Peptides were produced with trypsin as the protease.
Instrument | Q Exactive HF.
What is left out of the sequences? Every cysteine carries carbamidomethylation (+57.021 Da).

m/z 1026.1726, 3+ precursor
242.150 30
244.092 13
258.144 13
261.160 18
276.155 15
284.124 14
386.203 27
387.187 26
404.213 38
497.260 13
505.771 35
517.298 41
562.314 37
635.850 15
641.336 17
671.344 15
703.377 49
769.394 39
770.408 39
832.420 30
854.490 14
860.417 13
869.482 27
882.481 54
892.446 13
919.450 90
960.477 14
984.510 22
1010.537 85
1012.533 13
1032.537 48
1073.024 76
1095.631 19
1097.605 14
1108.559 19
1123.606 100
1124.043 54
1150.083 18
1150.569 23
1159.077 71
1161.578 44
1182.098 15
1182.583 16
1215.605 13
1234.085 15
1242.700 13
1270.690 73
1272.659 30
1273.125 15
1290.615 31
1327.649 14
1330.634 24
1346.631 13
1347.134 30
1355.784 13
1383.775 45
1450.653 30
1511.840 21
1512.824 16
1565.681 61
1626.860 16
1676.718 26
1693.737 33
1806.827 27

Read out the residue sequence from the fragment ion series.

Precursor m/z 1026.1726 at 3+ works out to 3075.496 Da neutral mass.

y series, read from the C-terminus, beginning at water plus a proton (19.018):
y2 276.155: +257.137 = tentatively E + K, or R + T, order unknown
y3 404.213: +128.058 = Q
y4 517.298: +113.085 = L/I
y5 703.377: +186.079 = W
y6 832.420: +129.043 = E
y7 919.450: +87.030 = S
y8 1032.537: +113.087 = L/I
y9 1161.578: +129.041 = E
y10 1290.615: +129.037 = E
y11 1450.653: +160.038 = C(+57.02)
y12 1565.681: +115.028 = D
y13 1693.737: +128.056 = Q
y14 1806.827: +113.090 = L/I
End of the y ladder to MH+: 1269.68 = residues left unassigned

In the b series, reading runs from the N-terminus and begins at a proton (1.007):
b ion 641.336: +640.329 = residues left unassigned
b ion 769.394: +128.058 = Q
b ion 882.481: +113.087 = L/I
b ion 1010.537: +128.056 = Q
b ion 1270.690: +260.153 = tentatively F + L/I, order unknown
b ion 1383.775: +113.085 = L/I
b ion 1511.840: +128.065 = Q
b ion 1626.860: +115.020 = D

Reading, N- to C-terminus: (640.329 Da)QLQ(260.153 Da)LQDCEELSEWLQ(257.137 Da) (unresolved stretches are given as masses). Any L could be I.

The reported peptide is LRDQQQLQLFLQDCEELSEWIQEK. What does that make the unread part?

- LRDQQ: calculated 640.329, observed 640.329
- LF: calculated 260.152, observed 260.153
- EK: calculated 257.138, observed 257.137
The whole peptide comes to 3075.497 Da, against 3075.496 measured.

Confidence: 99%
Fragment matches:
242.150: QL internal
244.092: DQ internal
258.144: y2-H2O
261.160: LF internal
276.155: y2
386.203: y3-H2O
387.187: y3-NH3
404.213: y3
497.260: b8-NH3(2+)
505.771: b8(2+)
517.298: y4
562.314: b9(2+)
635.850: b10(2+)
641.336: b5
703.377: y5
769.394: b6
832.420: y6
854.490: a7
882.481: b7
919.450: y7
1010.537: b8
1032.537: y8
1161.578: y9
1242.700: a10
1270.690: b10
1290.615: y10
1355.784: a11
1383.775: b11
1450.653: y11
1511.840: b12
1565.681: y12
1626.860: b13
1676.718: y13-NH3
1693.737: y13
1806.827: y14